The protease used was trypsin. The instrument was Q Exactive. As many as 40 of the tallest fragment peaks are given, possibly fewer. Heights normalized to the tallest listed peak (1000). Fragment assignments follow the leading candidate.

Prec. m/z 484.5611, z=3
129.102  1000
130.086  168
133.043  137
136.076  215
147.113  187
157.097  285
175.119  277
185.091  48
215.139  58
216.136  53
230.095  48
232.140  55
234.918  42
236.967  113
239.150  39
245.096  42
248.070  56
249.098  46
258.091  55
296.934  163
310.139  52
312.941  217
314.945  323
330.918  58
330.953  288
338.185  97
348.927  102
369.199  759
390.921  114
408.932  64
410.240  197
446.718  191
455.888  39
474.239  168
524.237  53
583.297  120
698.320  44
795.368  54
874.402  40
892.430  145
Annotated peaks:
- y(1), 175.119
- y(2), 232.140
- y(3), 369.199
- y(5), 583.297
- y(6), 698.320
- y(7), 795.368
- y(8), 892.430
- y(8)(2+), 446.718
- b(2), 185.091
- a(2), 157.097
- int(PPD), 310.139
- int(SKPP), 410.240
- int(PPDVD), 524.237
- C(cam) immonium, 133.043
Proposed peptides:
* SPC[Carbamidomethyl]SKPPDVDHGR (prob. 99%)
Chemical formula: C59H94N20O21S; Calculated mass: 1450.6623 Da; Error: -0.6 ppm; Share of listed intensity explained: 39%; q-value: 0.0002; Measured neutral mass: 1450.661 Da; Order not shown by the fragments: S1-P2, C3-K5, V9-D10